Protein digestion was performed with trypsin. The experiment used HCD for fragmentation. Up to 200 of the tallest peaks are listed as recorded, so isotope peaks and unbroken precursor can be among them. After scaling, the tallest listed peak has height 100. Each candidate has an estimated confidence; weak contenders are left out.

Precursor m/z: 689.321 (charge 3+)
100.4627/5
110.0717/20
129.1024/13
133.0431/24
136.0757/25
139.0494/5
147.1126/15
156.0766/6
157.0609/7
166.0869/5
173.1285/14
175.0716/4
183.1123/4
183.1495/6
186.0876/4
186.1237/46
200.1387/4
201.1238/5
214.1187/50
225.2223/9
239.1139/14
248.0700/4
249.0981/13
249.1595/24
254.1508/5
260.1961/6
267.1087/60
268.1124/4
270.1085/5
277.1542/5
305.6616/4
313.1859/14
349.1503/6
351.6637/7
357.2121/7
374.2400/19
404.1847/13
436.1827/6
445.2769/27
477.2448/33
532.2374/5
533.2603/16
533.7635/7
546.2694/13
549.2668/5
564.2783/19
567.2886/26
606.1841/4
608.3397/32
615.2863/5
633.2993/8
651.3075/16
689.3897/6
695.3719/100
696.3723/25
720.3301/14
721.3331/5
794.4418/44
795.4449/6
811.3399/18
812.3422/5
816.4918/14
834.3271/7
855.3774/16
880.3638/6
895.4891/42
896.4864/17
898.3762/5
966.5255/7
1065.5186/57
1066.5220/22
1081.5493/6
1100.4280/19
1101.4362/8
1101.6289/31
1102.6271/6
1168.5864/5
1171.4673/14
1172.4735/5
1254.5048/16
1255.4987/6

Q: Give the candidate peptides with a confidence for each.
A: {"HEPLSSC[Carbamidomethyl]SSDATVSYANLK": "almost certain"}

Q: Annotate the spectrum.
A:
ion	m/z
immonium H	110.07
y1-H2O	129.10
immonium C(cam)	133.04
immonium Y	136.08
y1	147.11
internal-SS-H2O	157.06
internal-LS-CO	173.13
internal-SS	175.07
internal-LS-H2O	183.11
internal-AN	186.09
internal-LS	201.12
a2	239.11
internal-SC[Carbamidomethyl]	248.07
b2-H2O	249.10
y2	260.20
b2	267.11
b2 M+1	268.11
internal-YAN	349.15
y3-NH3	357.21
y3	374.24
internal-SYAN	436.18
y4	445.28
b4	477.24
b5-H2O	546.27
b5	564.28
y5	608.34
b6-H2O	633.30
b6	651.31
y6	695.37
y6 M+1	696.37
y7	794.44
y7 M+1	795.44
b7	811.34
b7 M+1	812.34
b8-H2O	880.36
y8	895.49
y8 M+1	896.49
b8	898.38
y9	966.53
y10	1081.55
b10	1100.43
b10 M+1	1101.44
y11	1168.59
b11	1171.47
b11 M+1	1172.47
b12-H2O	1254.50
b12-H2O M+1	1255.50

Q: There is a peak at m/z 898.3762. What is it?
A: The peak at m/z 898.3762 is b8: the first 8 residues (HEPLSSCS), charge 1+.